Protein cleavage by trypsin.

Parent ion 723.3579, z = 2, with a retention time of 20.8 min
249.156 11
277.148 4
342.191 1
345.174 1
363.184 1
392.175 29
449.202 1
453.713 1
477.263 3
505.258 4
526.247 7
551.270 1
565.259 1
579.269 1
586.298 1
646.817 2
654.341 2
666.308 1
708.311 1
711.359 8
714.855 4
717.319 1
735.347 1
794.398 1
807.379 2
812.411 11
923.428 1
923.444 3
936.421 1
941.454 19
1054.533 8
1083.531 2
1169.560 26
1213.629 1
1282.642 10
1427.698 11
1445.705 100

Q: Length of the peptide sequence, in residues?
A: Peptide length = 12 residues.

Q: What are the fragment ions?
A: 363.18 is y3 +ESK, 526.25 is y4 +Y, 654.34 is y5 +K, 711.36 is y6 +G, 812.41 is y7 +T, 941.45 is y8 +E, 1054.53 is y9 +I, 1169.56 is y10 +D, 1282.64 is y11 +I, 277.15 is b2 +YI, 392.18 is b3 +D, 505.26 is b4 +I, 735.35 is b6 +ET, 1083.53 is b9 +GKY, 345.17 is y3-H2O, 794.40 is y7-H2O, 923.44 is y8-H2O, 249.16 is a2, 477.26 is a4, 714.86 is p-NH3++, 1445.71 is p

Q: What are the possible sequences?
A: YIDIETGKYESK (0.99)

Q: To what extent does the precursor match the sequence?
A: The calculated m/z is 723.3616, so the error is -5.1 ppm.

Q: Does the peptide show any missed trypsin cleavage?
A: 1 in total, after K8.

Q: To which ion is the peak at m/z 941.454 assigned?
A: mz=941.454; ion=y8; description=the last 8 residues (ETGKYESK), charge 1+

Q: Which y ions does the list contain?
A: y3, y4, y5, y6, y7, y8, y9, y10 and y11.